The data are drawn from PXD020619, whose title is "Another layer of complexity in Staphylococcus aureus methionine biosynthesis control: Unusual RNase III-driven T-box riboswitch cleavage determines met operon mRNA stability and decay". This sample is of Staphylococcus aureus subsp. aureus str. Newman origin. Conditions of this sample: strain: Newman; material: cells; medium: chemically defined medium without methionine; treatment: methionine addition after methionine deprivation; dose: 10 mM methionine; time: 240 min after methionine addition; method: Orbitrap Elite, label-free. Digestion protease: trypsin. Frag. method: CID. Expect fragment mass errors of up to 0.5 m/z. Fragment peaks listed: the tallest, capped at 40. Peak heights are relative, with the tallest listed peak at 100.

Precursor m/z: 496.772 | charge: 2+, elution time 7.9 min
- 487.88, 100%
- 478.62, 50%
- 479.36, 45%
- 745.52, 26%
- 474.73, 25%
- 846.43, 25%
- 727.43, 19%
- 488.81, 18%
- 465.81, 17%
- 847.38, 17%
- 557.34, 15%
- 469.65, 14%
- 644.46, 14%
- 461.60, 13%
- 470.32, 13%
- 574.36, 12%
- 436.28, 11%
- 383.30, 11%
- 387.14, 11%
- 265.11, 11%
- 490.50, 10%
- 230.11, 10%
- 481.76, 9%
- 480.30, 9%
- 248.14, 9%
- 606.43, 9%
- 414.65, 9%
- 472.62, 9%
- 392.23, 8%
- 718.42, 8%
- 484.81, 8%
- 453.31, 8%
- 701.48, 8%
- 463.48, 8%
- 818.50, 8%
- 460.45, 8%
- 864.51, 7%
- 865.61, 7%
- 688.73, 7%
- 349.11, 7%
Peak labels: {"a(2) or y(2)-H2O": 230.11, "y(2)": 248.14, "y(3)": 349.11, "b(3)": 387.14, "y(4)": 436.28, "parent-H2O^2+": 487.88, "b(5)": 557.34, "y(6)": 606.43, "b(6)": 644.46, "y(7)-NH3": 718.42, "b(7)-H2O": 727.43, "b(7)": 745.52, "b(8)": 846.43, "b(8) isotope": 847.38}
Plausible peptides:
  RTEGISTTK (confidence 0.99)
Matched intensity: 44%
Cleavages seen: 5 of 8
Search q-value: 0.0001
Protein match: Glycerol-3-phosphate cytidylyltransferase (tagD, A0A0H3KBB7)
Residues: 113-121
Taxon: Staphylococcus aureus
Stretches of unproven order: R1-E3, G4-I5